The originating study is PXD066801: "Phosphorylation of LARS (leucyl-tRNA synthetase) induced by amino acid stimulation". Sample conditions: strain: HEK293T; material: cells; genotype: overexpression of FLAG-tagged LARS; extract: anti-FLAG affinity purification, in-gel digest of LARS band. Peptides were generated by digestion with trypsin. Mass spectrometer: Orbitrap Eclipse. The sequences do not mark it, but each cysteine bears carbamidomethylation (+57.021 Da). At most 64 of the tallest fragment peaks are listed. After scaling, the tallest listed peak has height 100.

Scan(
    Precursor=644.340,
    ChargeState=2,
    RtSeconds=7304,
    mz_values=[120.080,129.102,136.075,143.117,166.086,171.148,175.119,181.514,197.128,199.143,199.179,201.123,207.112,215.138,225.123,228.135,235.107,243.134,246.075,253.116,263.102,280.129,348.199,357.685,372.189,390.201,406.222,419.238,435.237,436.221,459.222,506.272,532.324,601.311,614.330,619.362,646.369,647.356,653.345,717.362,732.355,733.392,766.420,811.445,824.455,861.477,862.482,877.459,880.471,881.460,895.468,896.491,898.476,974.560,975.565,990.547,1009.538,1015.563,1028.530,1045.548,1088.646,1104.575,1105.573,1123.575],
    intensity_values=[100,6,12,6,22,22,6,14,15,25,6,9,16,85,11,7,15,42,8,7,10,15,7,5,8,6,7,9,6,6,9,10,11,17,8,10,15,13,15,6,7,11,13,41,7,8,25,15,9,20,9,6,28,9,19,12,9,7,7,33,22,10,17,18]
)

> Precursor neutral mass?
In daltons, 1286.665, from (m/z − 1.00728) × 2.

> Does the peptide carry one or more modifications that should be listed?
No modifications to list.

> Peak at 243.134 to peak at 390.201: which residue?
Gap of 147.067 observed, consistent with residue mass 147.068 for phenylalanine (F).

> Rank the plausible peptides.
ELFSPLHALNF
Confidence: 0.99

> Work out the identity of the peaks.
immonium F at 120.080, a2 at 215.138, b2 at 243.134, y7 at 811.445, y9 at 1045.548, y8 at 898.476, y1 at 166.086, y8-NH3 at 881.460, b10-NH3 at 1105.573, y5 at 601.311, internal FS-CO at 207.112, b8-H2O at 877.459, internal FS at 235.107, y2 at 280.129, internal PLHALN at 646.369, b9-H2O at 990.547, internal PLHAL at 532.324, b2-H2O at 225.123, y2-NH3 at 263.102, b10-H2O at 1104.575, b4-H2O at 459.222, b8 at 895.468, y8-H2O at 880.471, internal PLHA at 419.238, b3-H2O at 372.189, internal LN at 228.135, y7++ at 406.222, y9-NH3 at 1028.530, internal SPLH at 435.237, b3 at 390.201

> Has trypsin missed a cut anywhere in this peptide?
Missed cleavages: none.